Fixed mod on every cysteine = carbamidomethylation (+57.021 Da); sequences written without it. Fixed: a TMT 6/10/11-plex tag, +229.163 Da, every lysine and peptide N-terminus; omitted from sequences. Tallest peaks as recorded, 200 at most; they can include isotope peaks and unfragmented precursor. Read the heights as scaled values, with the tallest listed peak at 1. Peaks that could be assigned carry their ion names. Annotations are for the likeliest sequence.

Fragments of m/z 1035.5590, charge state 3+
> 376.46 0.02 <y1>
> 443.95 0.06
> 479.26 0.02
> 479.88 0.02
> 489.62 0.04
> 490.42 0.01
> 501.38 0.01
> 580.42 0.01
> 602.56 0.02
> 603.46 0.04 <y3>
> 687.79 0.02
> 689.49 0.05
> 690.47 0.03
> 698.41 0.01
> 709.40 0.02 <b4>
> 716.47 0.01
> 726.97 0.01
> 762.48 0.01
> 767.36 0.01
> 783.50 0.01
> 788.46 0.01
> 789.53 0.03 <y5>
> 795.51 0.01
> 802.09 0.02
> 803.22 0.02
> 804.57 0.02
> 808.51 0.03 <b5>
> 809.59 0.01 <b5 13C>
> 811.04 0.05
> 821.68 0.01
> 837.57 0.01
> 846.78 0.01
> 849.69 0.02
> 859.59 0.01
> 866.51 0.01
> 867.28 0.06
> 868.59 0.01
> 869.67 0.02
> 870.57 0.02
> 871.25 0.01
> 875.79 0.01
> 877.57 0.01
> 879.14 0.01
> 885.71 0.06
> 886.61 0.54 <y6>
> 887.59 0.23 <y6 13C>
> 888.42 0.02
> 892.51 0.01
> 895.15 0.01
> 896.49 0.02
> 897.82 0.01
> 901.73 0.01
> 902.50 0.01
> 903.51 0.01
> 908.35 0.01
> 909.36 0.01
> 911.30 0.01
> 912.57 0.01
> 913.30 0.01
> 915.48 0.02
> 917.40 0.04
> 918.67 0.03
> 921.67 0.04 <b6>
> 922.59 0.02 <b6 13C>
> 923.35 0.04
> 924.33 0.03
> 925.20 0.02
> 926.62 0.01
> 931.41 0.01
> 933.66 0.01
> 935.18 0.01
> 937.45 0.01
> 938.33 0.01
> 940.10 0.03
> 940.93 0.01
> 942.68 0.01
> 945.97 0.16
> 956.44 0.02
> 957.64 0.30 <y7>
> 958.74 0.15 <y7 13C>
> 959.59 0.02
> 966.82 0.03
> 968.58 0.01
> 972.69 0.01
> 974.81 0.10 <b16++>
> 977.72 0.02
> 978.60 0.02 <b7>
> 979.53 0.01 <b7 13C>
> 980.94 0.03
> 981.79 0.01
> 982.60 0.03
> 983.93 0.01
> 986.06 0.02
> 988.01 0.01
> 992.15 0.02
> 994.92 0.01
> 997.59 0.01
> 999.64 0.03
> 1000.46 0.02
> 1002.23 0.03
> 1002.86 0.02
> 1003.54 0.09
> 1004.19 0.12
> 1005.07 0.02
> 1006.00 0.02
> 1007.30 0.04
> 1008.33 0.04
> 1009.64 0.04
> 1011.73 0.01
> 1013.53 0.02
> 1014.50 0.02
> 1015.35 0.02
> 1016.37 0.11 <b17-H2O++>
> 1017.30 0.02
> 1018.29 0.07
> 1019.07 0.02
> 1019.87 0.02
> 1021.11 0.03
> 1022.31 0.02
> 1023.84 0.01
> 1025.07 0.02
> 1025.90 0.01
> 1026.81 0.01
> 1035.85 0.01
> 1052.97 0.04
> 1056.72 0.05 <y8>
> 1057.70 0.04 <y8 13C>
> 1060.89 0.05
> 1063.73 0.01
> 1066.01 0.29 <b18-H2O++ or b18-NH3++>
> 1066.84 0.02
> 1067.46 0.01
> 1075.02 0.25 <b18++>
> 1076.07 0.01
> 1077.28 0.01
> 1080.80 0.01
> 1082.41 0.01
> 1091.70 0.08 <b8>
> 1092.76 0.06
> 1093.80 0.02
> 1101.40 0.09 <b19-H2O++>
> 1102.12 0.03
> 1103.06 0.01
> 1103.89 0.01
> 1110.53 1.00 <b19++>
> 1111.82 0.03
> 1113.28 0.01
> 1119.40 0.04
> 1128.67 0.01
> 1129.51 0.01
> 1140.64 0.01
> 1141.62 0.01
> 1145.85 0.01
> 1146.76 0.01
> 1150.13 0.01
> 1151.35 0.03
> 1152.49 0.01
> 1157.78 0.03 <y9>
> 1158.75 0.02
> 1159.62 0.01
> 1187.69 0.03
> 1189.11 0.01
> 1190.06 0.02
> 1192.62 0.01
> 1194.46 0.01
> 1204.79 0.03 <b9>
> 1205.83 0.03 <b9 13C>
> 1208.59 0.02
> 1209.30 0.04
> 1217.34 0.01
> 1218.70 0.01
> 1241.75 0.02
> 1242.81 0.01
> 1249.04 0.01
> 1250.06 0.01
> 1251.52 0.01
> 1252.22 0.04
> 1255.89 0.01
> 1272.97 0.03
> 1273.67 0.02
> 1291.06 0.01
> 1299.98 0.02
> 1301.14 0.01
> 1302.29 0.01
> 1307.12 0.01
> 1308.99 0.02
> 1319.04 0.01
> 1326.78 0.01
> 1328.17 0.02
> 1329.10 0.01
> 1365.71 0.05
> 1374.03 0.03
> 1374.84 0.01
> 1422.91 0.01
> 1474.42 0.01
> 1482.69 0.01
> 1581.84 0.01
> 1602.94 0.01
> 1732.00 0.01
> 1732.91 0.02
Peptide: HNVEVLGILSDD(-h2o)VETDTVAPGENLK
Certainty: 20%
Alternative assignments: HNVEVLGILSD(-h2o)DVETDTVAPGENLK (confidence 20%); HNVEVLGILSDDVET(-h2o)DTVAPGENLK (confidence 15%); HNVEVLGILS(-h2o)DDVETDTVAPGENLK (confidence 15%); other (confidence 30%)
Neutral mass: 3103.655 Da

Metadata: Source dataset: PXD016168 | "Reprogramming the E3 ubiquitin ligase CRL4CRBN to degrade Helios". Sampled organism(s): Homo sapiens. Experimental condition: run type: fraction series; strain: Jurkat; material: cells; health: T-cell acute lymphoblastic leukemia cell line; time: 4 hours; tmt channels: vehicle (DMSO) x3, ALV1 1 µM, ALV2 1 µM; fraction: 17. Proteins were subjected to digestion with trypsin. How were the spectra acquired? On Orbitrap Fusion Lumos, using CID. Low-resolution MS/MS; allow 0.5 m/z on fragment masses.